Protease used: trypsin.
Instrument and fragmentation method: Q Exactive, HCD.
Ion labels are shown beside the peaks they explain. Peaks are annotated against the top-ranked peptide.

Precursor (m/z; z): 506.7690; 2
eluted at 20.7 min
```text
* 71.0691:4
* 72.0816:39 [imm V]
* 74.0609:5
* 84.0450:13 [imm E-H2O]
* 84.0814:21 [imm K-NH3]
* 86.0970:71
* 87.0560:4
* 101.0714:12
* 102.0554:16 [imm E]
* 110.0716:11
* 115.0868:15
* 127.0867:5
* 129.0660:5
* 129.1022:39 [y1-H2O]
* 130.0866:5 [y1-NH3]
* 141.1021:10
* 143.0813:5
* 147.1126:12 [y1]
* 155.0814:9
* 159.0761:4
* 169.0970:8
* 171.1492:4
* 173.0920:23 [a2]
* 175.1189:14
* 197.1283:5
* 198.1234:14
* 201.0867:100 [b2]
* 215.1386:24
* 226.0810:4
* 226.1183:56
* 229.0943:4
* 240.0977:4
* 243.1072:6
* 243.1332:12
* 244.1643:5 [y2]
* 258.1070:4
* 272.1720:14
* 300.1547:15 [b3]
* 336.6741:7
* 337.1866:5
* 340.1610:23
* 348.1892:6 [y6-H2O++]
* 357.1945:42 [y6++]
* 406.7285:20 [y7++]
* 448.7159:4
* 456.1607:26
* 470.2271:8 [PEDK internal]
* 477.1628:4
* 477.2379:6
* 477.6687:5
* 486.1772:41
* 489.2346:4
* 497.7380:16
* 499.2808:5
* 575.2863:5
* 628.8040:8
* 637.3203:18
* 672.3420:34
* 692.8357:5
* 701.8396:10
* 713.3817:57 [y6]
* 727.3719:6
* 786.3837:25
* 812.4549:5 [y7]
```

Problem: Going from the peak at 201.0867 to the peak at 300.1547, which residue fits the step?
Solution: Here the gap is 99.0680, a match for valine (V) with its residue mass of 99.0684.

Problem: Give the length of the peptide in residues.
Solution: It contains 9 residues.

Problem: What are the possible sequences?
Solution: AEVPEDKPK
Estimated confidence: probable